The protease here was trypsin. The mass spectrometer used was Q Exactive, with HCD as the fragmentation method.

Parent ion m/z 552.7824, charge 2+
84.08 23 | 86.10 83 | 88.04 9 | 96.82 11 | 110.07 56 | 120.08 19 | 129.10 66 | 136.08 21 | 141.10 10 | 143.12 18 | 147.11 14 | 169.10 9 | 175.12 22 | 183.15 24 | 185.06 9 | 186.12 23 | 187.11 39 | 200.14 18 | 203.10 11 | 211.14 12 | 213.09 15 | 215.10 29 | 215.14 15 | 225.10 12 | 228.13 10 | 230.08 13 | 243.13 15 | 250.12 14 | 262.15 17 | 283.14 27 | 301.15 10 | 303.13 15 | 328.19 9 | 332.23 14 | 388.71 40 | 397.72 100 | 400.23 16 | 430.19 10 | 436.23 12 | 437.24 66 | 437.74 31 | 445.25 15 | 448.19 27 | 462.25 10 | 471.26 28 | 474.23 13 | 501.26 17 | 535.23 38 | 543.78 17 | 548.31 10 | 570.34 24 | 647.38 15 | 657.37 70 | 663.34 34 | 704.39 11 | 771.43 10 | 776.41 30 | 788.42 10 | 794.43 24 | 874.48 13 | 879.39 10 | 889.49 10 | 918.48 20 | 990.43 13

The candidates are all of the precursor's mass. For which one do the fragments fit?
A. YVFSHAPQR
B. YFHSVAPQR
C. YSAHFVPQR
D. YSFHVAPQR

Final answer: B, YFHSVAPQR. Matched ions (b and y): 3 for A, 9 for B, 2 for C and 5 for D.

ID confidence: very strong
Peaks accounted for: [(397.72, "y7^2+"), (657.37, "y6"), (110.07, "immonium H"), (388.71, "y7-H2O^2+"), (535.23, "b4"), (776.41, "y7-H2O"), (471.26, "y4"), (283.14, "a2"), (448.19, "b3"), (794.43, "y7"), (570.34, "y5"), (175.12, "y1"), (136.08, "immonium Y"), (120.08, "immonium F"), (543.78, "precursor-H2O^2+"), (400.23, "y3"), (430.19, "b3-H2O")]